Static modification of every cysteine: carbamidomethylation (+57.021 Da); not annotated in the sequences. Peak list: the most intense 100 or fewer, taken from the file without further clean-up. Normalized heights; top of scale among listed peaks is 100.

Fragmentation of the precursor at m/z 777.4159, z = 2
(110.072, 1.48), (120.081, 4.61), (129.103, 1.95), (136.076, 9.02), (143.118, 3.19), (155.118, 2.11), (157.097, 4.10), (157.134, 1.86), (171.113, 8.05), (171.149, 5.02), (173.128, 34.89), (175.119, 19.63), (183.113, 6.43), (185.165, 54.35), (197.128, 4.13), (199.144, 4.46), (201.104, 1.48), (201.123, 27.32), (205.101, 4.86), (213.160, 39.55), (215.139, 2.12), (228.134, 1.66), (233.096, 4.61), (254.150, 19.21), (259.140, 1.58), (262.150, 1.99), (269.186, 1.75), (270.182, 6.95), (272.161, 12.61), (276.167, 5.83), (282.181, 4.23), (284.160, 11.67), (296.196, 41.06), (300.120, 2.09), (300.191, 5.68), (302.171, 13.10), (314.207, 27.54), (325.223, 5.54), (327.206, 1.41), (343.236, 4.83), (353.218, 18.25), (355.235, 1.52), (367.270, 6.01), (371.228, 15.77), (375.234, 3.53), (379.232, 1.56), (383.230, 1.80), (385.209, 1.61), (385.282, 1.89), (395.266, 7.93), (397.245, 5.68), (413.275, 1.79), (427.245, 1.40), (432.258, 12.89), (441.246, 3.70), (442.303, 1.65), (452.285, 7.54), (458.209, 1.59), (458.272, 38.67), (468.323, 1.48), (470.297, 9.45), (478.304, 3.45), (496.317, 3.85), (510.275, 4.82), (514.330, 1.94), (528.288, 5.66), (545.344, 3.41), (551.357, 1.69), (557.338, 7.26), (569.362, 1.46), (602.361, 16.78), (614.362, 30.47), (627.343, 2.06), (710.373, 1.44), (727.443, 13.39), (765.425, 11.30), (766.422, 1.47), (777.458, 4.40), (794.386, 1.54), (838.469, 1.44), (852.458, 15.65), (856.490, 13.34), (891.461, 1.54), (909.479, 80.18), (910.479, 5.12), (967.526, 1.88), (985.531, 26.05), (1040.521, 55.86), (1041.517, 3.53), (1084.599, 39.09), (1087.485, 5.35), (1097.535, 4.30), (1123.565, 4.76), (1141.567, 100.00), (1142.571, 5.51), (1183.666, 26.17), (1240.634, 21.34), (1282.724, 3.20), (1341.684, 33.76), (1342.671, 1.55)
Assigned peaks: {"129.103": "internal GV-28", "136.076": "imm. Y", "157.097": "internal GV", "173.128": "internal VT-28", "175.119": "y1", "183.113": "internal VT-18", "185.165": "a2", "201.123": "internal VT", "205.101": "internal TM-28", "213.160": "b2", "228.134": "internal GIG", "233.096": "internal TM", "259.140": "y2-17", "270.182": "internal IGV", "276.167": "y2", "282.181": "internal VTV-18", "284.160": "internal TVT-18", "296.196": "b3-18", "300.191": "internal VTV", "302.171": "internal TVT", "314.207": "b3", "375.234": "y3", "385.282": "a4", "395.266": "b4-18", "413.275": "b4", "432.258": "y4", "496.317": "b5-18", "545.344": "y5", "602.361": "y6", "765.425": "y7", "766.422": "y7 isotope", "852.458": "y8", "891.461": "y9-18", "909.479": "y9", "910.479": "y9 isotope", "1040.521": "y10", "1041.517": "y10 isotope", "1123.565": "y11-18", "1141.567": "y11", "1142.571": "y11 isotope", "1240.634": "y12", "1341.684": "y13"}
Top hit: LVTVTMGSYGIGVTR [fairly high, 90%]
Modified residues: none; Calculated mass: 1552.8283 Da; Intensity explained: 64%; Bonds covered: 13 of 14; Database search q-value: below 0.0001; Observed mass: 1552.817 Da
Probable second peptide in the scan: VATVVVEELGVPVSR (2+, m/z 777.45): b2 171.113, y2 262.150, b3 272.161, b4 371.228, y4 458.272, b5 470.297, y5 557.338, b6 569.362, y6 614.362, y7 727.443, y8 856.490, y9 985.531, y10 1084.599, y11 1183.666

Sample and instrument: Organism: Microbacterium sp. The study examines the proteome of Microbacterium sp. HG3 exposed to 10 µM uranyl nitrate compared with unexposed control cultures. Samples were taken 30 min, 4 h and 24 h after exposure, and spectra were searched against a protein database derived from the strain's complete genome. Conditions of this sample: strain: HG3. The digestion used trypsin. The measurements were made on Q Exactive HF.